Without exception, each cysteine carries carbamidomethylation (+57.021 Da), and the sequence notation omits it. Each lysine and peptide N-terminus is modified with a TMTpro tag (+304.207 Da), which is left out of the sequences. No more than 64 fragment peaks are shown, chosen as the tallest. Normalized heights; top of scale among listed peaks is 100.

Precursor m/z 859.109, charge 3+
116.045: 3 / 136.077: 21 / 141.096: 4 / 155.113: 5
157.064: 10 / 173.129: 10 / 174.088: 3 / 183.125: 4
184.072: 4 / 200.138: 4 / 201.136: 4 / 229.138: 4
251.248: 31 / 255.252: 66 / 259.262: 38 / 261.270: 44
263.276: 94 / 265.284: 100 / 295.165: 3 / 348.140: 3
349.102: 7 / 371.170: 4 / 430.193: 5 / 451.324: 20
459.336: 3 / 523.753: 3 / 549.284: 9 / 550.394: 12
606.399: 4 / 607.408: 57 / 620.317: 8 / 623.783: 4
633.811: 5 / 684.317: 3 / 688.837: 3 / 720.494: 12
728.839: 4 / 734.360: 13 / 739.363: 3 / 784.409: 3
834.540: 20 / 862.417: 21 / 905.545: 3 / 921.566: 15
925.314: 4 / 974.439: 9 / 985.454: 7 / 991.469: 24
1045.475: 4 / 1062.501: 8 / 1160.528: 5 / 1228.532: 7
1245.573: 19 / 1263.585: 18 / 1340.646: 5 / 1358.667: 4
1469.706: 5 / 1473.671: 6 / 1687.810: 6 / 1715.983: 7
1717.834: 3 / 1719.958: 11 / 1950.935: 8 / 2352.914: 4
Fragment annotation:
  607.408 y3
  991.469 b6
  136.077 imm(Y)
  862.417 b5
  834.540 y5
  451.324 y1
  1245.573 b9-H2O
  1263.585 b9
  921.566 y6
  734.360 b4
  720.494 y4
  550.394 y2
  549.284 b2
  974.439 b6-NH3
  1062.501 b7
  620.317 b3
  1950.935 b15-H2O
  1473.671 b11-H2O
  430.193 int(NSLD)
  1045.475 b7-NH3
  1358.667 b10-H2O
  784.409 y12-NH3++
Putative peptide: EDANQEANSLDYSNLGVK, secure, 99%
PTMs: only the fixed ones | Theoretical neutral mass: 2574.3059 Da | Share of listed intensity explained: 37% | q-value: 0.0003 | Measured neutral mass: 2574.305 Da

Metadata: The sample under study is from Cricetulus griseus. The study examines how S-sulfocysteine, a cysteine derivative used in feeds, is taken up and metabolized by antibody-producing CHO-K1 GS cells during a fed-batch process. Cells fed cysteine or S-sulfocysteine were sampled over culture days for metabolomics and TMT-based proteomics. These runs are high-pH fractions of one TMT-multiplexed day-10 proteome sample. The sample: run type: fraction series; strain: CHO-K1 GS; material: cells; extract: tryptic peptides, high pH reversed-phase fraction; fraction: fraction 1. Digestion: trypsin. The measurements were made on timsTOF Pro.